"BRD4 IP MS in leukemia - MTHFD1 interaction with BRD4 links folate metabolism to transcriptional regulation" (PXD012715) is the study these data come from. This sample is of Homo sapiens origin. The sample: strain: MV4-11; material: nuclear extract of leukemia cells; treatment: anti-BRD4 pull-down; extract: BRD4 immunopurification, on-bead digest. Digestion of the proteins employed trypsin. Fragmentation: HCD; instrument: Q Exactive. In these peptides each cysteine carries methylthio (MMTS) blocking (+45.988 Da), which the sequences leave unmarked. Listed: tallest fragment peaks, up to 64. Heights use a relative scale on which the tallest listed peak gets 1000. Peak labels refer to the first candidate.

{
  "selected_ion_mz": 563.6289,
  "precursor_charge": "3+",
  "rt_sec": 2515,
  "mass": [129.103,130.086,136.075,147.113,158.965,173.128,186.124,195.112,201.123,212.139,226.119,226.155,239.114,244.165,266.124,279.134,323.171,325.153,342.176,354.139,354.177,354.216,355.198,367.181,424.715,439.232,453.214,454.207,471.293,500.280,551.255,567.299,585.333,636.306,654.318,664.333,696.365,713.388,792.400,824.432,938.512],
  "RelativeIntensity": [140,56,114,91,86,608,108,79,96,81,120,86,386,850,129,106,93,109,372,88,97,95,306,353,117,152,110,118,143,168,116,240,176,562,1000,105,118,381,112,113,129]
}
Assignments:
- b6+, 654.318
- y2+, 244.165
- a2+, 173.128
- b6-H2O+, 636.306
- int(TH), 239.114
- y6+, 713.388
- int(QNV), 342.176
- b7-H2O++, 367.181
- y3-NH3+, 355.198
- b5+, 567.299
- y5+, 585.333
- b4+, 439.232
- y4+, 471.293
- y1-H2O+, 129.103
- y8+, 938.512
- int(HQ), 266.124
- int(PQ), 226.119
- int(THQS), 454.207
- y6-NH3+, 696.365
- b8++, 424.715
- y7-NH3+, 824.432
- int(PQQ), 354.177
- b2+, 201.123
- y3-H2O+, 354.216
- int(PPQ), 323.171
- y1+, 147.113
- y2-H2O+, 226.155
- int(PP), 195.112
- y1-NH3+, 130.086
Best candidate: SLTHQSPPQQNVQPK - firm, 99%
Molecular formula: C72H117N23O24
Calculated monoisotopic mass: 1687.8642 Da
Precursor error: +0.4 ppm
Bonds covered: 11 of 14
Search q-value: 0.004
Taxon: Homo sapiens
Order not fixed by the main ion series: S1-L2, T3-H4, V12-Q13